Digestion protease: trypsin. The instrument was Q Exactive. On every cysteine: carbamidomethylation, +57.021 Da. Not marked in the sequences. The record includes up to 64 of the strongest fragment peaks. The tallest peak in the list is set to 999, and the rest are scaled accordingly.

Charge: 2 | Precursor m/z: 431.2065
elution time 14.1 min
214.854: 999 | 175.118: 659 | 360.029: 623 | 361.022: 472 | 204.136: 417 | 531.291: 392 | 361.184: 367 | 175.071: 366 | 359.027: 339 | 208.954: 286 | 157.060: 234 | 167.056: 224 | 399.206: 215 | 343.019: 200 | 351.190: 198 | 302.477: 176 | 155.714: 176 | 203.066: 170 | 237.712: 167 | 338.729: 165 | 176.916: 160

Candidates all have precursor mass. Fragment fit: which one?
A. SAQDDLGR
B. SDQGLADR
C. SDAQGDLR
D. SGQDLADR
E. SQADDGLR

Select B (SDQGLADR).

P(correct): 98%
Fragment annotation: 175.118 = y(1)+; 531.291 = y(5)+; 361.184 = y(3)+; 175.071 = a(2)+; 203.066 = b(2)+